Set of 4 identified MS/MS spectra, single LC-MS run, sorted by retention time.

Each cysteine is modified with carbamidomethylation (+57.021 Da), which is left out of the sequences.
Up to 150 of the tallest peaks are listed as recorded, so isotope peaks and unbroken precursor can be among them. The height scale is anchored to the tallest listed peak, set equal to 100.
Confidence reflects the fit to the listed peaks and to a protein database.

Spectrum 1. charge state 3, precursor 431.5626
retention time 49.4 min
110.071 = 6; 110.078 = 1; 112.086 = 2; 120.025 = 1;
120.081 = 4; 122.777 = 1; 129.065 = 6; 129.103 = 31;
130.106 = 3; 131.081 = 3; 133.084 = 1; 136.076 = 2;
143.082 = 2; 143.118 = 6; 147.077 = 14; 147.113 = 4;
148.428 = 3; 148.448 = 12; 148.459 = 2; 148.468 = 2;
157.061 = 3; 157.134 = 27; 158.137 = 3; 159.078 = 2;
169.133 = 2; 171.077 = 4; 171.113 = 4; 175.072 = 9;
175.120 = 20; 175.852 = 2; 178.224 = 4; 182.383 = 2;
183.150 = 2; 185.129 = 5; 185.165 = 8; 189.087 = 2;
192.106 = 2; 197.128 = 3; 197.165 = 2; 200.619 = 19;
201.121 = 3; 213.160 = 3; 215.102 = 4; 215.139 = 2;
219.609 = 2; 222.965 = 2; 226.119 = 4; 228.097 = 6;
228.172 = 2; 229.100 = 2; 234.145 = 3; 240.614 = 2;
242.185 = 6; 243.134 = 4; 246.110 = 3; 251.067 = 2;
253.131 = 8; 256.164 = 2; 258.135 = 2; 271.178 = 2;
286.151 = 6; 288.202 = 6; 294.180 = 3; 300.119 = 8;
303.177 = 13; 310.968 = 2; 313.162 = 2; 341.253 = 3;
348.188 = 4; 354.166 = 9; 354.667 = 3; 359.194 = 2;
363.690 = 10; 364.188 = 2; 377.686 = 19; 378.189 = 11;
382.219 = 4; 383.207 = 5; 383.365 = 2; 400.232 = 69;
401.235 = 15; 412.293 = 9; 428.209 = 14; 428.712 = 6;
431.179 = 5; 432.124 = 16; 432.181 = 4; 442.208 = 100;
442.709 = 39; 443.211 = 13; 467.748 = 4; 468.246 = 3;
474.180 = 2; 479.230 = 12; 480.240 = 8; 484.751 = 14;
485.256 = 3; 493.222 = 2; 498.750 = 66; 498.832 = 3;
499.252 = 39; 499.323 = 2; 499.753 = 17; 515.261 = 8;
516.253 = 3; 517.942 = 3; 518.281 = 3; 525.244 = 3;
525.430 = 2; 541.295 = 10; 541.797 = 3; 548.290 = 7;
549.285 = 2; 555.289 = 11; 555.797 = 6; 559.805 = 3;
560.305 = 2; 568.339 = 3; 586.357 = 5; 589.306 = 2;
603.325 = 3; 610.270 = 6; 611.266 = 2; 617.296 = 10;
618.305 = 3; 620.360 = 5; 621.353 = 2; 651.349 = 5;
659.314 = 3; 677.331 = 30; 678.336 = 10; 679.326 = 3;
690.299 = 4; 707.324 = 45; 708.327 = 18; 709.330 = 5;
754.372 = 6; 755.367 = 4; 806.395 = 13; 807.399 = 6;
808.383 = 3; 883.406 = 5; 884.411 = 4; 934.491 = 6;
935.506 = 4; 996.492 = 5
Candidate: SSAIKVPMMNSK
Confidence: 0.99
Identified fragments: 129.103 y1-H2O, 130.106 y1-H2O M+1, 147.077 a2, 147.113 y1, 157.061 b2-H2O, 175.072 b2, 228.097 b3-H2O, 229.100 b3-H2O M+1, 234.145 y2, 246.110 b3, 348.188 y3, 354.166 y6²⁺, 354.667 y6²⁺ M+1, 359.194 b4, 467.748 y8²⁺, 468.246 y8²⁺ M+1, 479.230 y4, 559.805 y10²⁺, 560.305 y10²⁺ M+1, 586.357 b6, 603.325 y11²⁺, 610.270 y5, 690.299 y6-NH3, 707.324 y6, 708.327 y6 M+1, 709.330 y6 M+2, 806.395 y7, 807.399 y7 M+1, 934.491 y8
Likely also present: SRFPEHELIVDPQR, charge 4, m/z 431.48; its peaks: 175.120 y1, 303.177 y2, 400.232 y3, 515.261 y4, 883.406 b7, 996.492 b8

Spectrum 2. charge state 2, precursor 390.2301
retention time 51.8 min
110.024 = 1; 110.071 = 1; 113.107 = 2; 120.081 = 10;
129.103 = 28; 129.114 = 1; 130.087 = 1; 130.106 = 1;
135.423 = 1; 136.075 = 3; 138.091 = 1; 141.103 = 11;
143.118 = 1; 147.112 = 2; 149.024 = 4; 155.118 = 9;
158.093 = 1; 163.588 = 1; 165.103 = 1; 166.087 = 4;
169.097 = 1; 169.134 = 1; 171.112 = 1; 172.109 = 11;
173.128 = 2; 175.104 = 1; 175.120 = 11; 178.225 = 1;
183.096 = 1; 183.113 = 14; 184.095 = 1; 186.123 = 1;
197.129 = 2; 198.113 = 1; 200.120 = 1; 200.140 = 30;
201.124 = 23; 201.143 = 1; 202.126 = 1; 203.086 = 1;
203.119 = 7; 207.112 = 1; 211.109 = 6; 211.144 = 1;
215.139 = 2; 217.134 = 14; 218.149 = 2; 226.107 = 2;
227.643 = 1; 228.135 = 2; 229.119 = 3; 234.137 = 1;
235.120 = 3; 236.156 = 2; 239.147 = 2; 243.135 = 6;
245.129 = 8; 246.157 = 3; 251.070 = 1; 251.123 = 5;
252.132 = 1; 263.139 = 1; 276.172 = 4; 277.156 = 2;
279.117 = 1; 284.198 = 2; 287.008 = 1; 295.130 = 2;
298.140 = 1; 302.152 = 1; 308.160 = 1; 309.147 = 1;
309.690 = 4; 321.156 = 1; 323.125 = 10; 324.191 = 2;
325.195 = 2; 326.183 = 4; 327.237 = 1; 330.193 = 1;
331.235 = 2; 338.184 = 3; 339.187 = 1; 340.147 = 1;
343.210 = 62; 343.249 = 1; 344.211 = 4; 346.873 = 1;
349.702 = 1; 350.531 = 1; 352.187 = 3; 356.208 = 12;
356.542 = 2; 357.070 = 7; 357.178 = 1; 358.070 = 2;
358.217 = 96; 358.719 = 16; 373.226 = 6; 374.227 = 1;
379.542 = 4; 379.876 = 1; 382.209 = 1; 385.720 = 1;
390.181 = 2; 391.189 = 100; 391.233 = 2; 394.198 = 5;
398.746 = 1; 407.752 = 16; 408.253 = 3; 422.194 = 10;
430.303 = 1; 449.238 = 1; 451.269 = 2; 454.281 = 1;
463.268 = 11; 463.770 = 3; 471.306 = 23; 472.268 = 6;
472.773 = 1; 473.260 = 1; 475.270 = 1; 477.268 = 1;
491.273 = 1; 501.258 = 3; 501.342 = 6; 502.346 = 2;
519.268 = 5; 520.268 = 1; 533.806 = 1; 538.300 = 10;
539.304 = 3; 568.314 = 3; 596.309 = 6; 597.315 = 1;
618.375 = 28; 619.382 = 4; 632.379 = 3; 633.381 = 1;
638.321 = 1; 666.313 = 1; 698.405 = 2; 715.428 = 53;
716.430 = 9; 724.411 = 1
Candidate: FMAVLAK
Confidence: 0.90
Identified fragments: 120.081 F immonium, 129.103 y1-H2O, 130.087 y1-NH3, 130.106 y1-H2O M+1, 147.112 y1, 200.140 y2-H2O, 201.124 y2-NH3, 201.143 y2-H2O M+1, 202.126 y2-NH3 M+1, 218.149 y2, 251.123 a2, 279.117 b2, 331.235 y3, 430.303 y4, 501.342 y5, 502.346 y5 M+1, 632.379 y6, 633.381 y6 M+1
Likely also present: NIEVPFKPAR, charge 3, m/z 390.89; its peaks: 175.120 y1, 228.135 b2, 246.157 y2, 343.210 y3, 357.178 b3, 471.306 y4, 618.375 y5, 715.428 y6

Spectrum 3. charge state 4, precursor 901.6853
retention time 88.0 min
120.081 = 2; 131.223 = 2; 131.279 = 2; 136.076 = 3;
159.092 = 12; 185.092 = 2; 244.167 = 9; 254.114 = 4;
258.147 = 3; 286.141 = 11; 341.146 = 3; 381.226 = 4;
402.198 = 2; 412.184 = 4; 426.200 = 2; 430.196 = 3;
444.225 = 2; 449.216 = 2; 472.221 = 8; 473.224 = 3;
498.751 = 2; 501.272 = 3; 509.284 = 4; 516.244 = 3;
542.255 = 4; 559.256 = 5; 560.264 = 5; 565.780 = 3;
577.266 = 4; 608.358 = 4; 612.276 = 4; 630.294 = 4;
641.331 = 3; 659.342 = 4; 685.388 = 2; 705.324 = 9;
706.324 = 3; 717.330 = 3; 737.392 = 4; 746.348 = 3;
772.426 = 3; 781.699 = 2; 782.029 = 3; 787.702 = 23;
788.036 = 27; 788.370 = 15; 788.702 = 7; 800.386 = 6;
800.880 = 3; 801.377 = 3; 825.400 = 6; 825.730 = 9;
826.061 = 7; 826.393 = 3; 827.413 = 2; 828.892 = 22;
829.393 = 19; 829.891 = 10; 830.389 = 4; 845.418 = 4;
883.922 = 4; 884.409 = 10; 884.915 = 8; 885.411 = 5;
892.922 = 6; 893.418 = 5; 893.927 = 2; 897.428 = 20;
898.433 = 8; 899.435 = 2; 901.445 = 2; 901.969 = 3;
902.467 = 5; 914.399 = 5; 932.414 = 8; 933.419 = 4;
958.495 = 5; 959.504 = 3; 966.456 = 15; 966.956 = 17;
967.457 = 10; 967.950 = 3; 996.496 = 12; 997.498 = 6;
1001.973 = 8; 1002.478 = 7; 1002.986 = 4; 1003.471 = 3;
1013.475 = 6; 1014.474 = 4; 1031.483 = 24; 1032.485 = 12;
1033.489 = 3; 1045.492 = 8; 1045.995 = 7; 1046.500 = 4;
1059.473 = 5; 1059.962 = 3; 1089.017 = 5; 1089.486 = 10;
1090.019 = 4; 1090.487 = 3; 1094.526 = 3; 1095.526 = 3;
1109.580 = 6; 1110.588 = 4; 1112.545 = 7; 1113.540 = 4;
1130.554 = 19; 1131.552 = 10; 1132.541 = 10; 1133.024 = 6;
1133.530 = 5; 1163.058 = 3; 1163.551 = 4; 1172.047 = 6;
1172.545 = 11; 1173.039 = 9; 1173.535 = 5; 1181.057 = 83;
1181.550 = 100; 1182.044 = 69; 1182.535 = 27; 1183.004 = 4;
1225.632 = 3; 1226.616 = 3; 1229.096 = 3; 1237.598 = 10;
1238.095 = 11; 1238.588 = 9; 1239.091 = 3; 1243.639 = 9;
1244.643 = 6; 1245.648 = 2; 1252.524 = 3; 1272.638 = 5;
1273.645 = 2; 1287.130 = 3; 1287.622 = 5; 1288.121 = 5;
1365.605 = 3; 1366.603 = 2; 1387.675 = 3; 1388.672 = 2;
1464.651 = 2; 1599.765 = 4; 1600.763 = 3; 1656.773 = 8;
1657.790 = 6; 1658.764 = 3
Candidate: DGLWSASSQVVLPSSSAFQGPDDYLVCEVQHPK
Confidence: 0.99
Identified fragments: 120.081 F immonium, 136.076 Y immonium, 159.092 W immonium, 185.092 int(PS), 244.167 y2, 258.147 a3, 286.141 b3, 381.226 y3, 402.198 int(SSQV), 430.196 int(PSSSA), 444.225 a4, 449.216 y7²⁺, 472.221 b4, 473.224 b4 M+1, 498.751 y8²⁺, 509.284 y4, 559.256 b5, 577.266 int(PSSSAF), 608.358 y5, 612.276 b6-H2O, 630.294 b6, 717.330 b7, 737.392 y6, 787.702 y21³⁺, 788.036 y21³⁺ M+1, 788.370 y21³⁺ M+2, 788.702 y21³⁺ M+3, 800.386 y13²⁺, 825.400 y22³⁺, 825.730 y22³⁺ M+1, 826.061 y22³⁺ M+2, 826.393 y22³⁺ M+3, 828.892 y14²⁺, 829.393 y14²⁺ M+1, 829.891 y14²⁺ M+2, 830.389 y14²⁺ M+3, 883.922 y15-H2O²⁺, 884.409 y15-NH3²⁺, 884.915 y15-NH3²⁺ M+1, 885.411 y15-NH3²⁺ M+2, 892.922 y15²⁺, 893.418 y15²⁺ M+1, 893.927 y15²⁺ M+2, 897.428 y7, 898.433 y7 M+1, 899.435 y7 M+2, 914.399 b9-H2O, 932.414 b9, 933.419 b9 M+1, 966.456 y16²⁺, 966.956 y16²⁺ M+1, 967.457 y16²⁺ M+2, 996.496 y8, 997.498 y8 M+1, 1001.973 y17²⁺, 1002.478 y17²⁺ M+1, 1002.986 y17²⁺ M+2, 1013.475 b10-H2O, 1014.474 b10-H2O M+1, 1031.483 b10, 1032.485 b10 M+1, 1033.489 b10 M+2, 1045.492 y18²⁺, 1045.995 y18²⁺ M+1, 1046.500 y18²⁺ M+2, 1089.017 y19²⁺, 1109.580 y9, 1110.588 y9 M+1, 1112.545 b11-H2O, 1113.540 b11-H2O M+1, 1130.554 b11, 1131.552 b11 M+1, 1172.047 y21-H2O²⁺, 1172.545 y21-NH3²⁺, 1173.039 y21-NH3²⁺ M+1, 1173.535 y21-NH3²⁺ M+2, 1181.057 y21²⁺, 1181.550 y21²⁺ M+1, 1182.044 y21²⁺ M+2, 1225.632 b12-H2O, 1226.616 b12-NH3, 1237.598 y22²⁺, 1238.095 y22²⁺ M+1, 1238.588 y22²⁺ M+2, 1239.091 y22²⁺ M+3, 1243.639 b12, 1244.643 b12 M+1, 1245.648 b12 M+2, 1272.638 y10, 1273.645 y10 M+1, 1287.130 y23²⁺, 1287.622 y23²⁺ M+1, 1288.121 y23²⁺ M+2, 1387.675 y11, 1388.672 y11 M+1, 1599.765 y13, 1600.763 y13 M+1, 1656.773 y14, 1657.790 y14 M+1

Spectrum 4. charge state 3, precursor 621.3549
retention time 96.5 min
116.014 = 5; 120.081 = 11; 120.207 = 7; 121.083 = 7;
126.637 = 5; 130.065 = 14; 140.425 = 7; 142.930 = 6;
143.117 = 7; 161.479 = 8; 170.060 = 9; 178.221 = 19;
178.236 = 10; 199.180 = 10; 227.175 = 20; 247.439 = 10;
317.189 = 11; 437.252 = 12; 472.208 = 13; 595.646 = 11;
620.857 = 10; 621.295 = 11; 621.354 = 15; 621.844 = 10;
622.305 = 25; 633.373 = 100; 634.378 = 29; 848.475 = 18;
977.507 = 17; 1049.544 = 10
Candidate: LLVLDLFAESQPVYVR
Confidence: 0.90
Identified fragments: 120.081 F immonium, 199.180 a2, 227.175 b2, 317.189 y5²⁺, 437.252 y3, 621.354 precursor³⁺, 633.373 y5, 634.378 y5 M+1, 848.475 y7, 977.507 y8

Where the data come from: The digest was prepared with trypsin. Spectra from Orbitrap Fusion Lumos, fragmentation method HCD.